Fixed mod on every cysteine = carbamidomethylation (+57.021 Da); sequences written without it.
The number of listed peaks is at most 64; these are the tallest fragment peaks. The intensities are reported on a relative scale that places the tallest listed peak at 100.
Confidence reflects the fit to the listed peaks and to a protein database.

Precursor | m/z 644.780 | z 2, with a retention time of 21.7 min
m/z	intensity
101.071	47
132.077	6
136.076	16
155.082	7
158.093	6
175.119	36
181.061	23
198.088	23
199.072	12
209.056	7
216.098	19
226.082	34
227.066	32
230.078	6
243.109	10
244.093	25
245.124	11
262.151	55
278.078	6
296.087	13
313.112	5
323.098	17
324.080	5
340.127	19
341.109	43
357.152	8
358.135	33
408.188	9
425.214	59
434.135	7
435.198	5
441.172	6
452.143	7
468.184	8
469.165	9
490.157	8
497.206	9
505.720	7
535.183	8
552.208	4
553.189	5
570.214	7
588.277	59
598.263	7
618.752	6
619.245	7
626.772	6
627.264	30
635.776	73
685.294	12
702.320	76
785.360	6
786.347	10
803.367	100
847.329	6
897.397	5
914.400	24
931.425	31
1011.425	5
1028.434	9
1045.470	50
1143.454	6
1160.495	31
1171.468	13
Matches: {"QDNQTNYYSR": "near certain, 99%"}
Modified residues: none | Molecular formula: C53H77N17O21 | Calculated monoisotopic mass: 1287.5480 Da | Intensity explained: 78% | From protein: Uncharacterized protein (PF3D7_0113200, B9ZSJ1) | Protein positions: 317-326 | Protein's organism: Plasmodium falciparum
Peaks accounted for:
101.071	47	a1
132.077	6	unassigned
136.076	16	Y immonium
155.082	7	unassigned
158.093	6	y1-NH3
175.119	36	y1
181.061	23	unassigned
198.088	23	unassigned
199.072	12	unassigned
209.056	7	unassigned
216.098	19	a2
226.082	34	b2-H2O
227.066	32	b2-NH3
230.078	6	internal-DN
243.109	10	internal-NQ
244.093	25	b2
245.124	11	y2-NH3
262.151	55	y2
278.078	6	unassigned
296.087	13	unassigned
313.112	5	unassigned
323.098	17	unassigned
324.080	5	unassigned
340.127	19	b3-H2O
341.109	43	b3-NH3
357.152	8	unassigned
358.135	33	b3
408.188	9	y3-NH3
425.214	59	y3
434.135	7	unassigned
435.198	5	unassigned
441.172	6	unassigned
452.143	7	unassigned
468.184	8	b4-H2O
469.165	9	b4-NH3
490.157	8	unassigned
497.206	9	unassigned
505.720	7	unassigned
535.183	8	unassigned
552.208	4	unassigned
553.189	5	unassigned
570.214	7	b5-NH3
588.277	59	y4
598.263	7	unassigned
618.752	6	unassigned
619.245	7	unassigned
626.772	6	unassigned
627.264	30	unassigned
635.776	73	p-H2O²⁺
685.294	12	y5-NH3
702.320	76	y5
785.360	6	y6-H2O
786.347	10	y6-NH3
803.367	100	y6
847.329	6	b7-NH3
897.397	5	unassigned
914.400	24	y7-NH3
931.425	31	y7
1011.425	5	unassigned
1028.434	9	y8-NH3
1045.470	50	y8
1143.454	6	unassigned
1160.495	31	y9
1171.468	13	unassigned

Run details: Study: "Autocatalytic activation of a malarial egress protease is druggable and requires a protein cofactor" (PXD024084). The sample material stems from Plasmodium falciparum 3D7. The study examines how the malaria parasite egress protease SERA6 is activated at egress. Internally HA-tagged SERA6 (SERA6-mTAP) was immunoprecipitated from schizonts sampled over the course of egress. Coomassie-stained gel bands were analysed by peptide mapping to define the processed SERA6 species and co-purifying proteins. Experimental condition: material: schizonts (in human erythrocytes); extract: anti-HA immunoprecipitate, SDS-PAGE gel band; fraction: gel band F. The protease here was trypsin. Tandem mass spectra were obtained on Orbitrap Fusion Lumos by means of HCD fragmentation.